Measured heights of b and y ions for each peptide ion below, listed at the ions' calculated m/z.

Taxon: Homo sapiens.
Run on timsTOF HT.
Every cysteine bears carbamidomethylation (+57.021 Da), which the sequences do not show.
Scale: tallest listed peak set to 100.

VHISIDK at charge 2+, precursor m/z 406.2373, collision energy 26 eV
BEGIN PEAKS
237.135 [82] b_2;
262.140 [35] y_2;
350.219 [53] b_3;
375.224 [33] y_3;
437.251 [35] b_4;
462.256 [58] y_4;
550.335 [41] b_5;
575.340 [76] y_5;
665.362 [71] b_6;
712.399 [100] y_6
END PEAKS

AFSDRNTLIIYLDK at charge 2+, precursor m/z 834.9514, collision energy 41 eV
BEGIN PEAKS
262.140 [15] y_2;
375.224 [38] y_3;
538.287 [100] y_4;
577.273 [13] b_5;
651.371 [30] y_5;
691.316 [8] b_6;
764.455 [9] y_6;
792.363 [10] b_7;
877.539 [14] y_7;
905.448 [18] b_8;
978.587 [5] y_8;
1018.532 [45] b_9;
1092.630 [5] y_9;
1131.616 [55] b_10;
1248.731 [9] y_10;
1294.679 [21] b_11;
1407.763 [6] b_12;
1522.790 [6] b_13
END PEAKS

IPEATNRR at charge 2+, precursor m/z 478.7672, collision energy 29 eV
BEGIN PEAKS
340.187 [52] b_3;
445.263 [38] y_3;
512.271 [49] b_5;
546.311 [100] y_4;
617.348 [49] y_5;
746.390 [38] y_6;
782.416 [57] b_7;
843.443 [81] y_7
END PEAKS

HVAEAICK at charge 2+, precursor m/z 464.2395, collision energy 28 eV
BEGIN PEAKS
237.135 [34] b_2;
307.143 [57] y_2;
308.172 [25] b_3;
420.228 [49] y_3;
437.214 [73] b_4;
491.265 [30] y_4;
508.251 [100] b_5;
620.307 [17] y_5;
621.336 [28] b_6;
691.344 [60] y_6;
781.366 [31] b_7;
790.413 [56] y_7
END PEAKS

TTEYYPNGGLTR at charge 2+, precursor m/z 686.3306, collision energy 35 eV
BEGIN PEAKS
332.145 [31] b_3;
446.272 [19] y_4;
495.209 [20] b_4;
503.294 [24] y_5;
617.337 [11] y_6;
658.272 [11] b_5;
714.389 [100] y_7;
877.453 [47] y_8;
1040.516 [23] y_9;
1169.559 [12] y_10
END PEAKS

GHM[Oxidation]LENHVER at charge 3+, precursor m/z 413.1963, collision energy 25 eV
BEGIN PEAKS
195.088 [8] b_2;
270.648 [24] y_4(2+);
304.162 [59] y_2;
327.670 [39] y_5(2+);
342.123 [22] b_3;
392.191 [31] y_6(2+);
403.230 [100] y_3;
418.179 [19] b_7(2+);
448.733 [38] y_7(2+);
455.207 [34] b_4;
467.714 [26] b_8(2+);
522.251 [22] y_8(2+);
532.235 [19] b_9(2+);
540.289 [23] y_4;
584.250 [19] b_5;
654.332 [48] y_5;
698.293 [13] b_6;
783.374 [58] y_6;
835.352 [7] b_7;
896.458 [13] y_7
END PEAKS

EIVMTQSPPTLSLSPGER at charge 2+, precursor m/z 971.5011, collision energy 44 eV
BEGIN PEAKS
243.134 [28] b_2;
342.202 [53] b_3;
361.183 [19] y_3;
458.236 [55] y_4;
545.268 [100] y_5;
658.352 [12] y_6;
745.384 [42] y_7;
858.468 [13] y_8;
959.516 [15] y_9;
983.487 [18] b_9;
1056.568 [13] y_10;
1197.618 [9] b_11;
1368.712 [10] y_13;
1484.766 [15] b_14;
1600.800 [10] y_15
END PEAKS

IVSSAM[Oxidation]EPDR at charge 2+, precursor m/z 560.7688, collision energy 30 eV
BEGIN PEAKS
213.160 [21] b_2;
300.192 [7] b_3;
387.199 [9] y_3;
516.241 [10] y_4;
663.277 [39] y_5;
734.314 [24] y_6;
734.339 [17] b_7;
821.346 [23] y_7;
908.378 [100] y_8;
1007.446 [15] y_9
END PEAKS

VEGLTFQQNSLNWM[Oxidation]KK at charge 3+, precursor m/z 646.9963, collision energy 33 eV
BEGIN PEAKS
229.118 [26] b_2;
275.208 [53] y_2;
286.140 [43] b_3;
399.224 [81] b_4;
422.243 [30] y_3;
500.271 [28] b_5;
518.766 [51] y_8(2+);
582.795 [57] y_9(2+);
608.323 [43] y_4;
646.824 [30] y_10(2+);
647.340 [43] b_6;
720.359 [86] y_11(2+);
722.365 [62] y_5;
770.882 [73] y_12(2+);
827.424 [33] y_13(2+);
835.449 [22] y_6;
855.935 [100] y_14(2+);
903.457 [25] b_8;
920.457 [47] y_15(2+);
922.482 [26] y_7;
1036.524 [65] y_8;
1164.583 [41] y_9;
1292.642 [45] y_10;
1439.710 [21] y_11
END PEAKS

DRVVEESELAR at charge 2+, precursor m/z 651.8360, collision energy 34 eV
BEGIN PEAKS
272.135 [65] b_2;
359.240 [27] y_3;
470.272 [64] b_4;
575.315 [100] y_5;
599.315 [46] b_5;
704.357 [78] y_6;
728.357 [41] b_6;
815.389 [72] b_7;
833.400 [63] y_7;
932.468 [67] y_8;
944.432 [64] b_8;
1031.537 [43] y_9;
1057.516 [28] b_9;
1128.553 [42] b_10
END PEAKS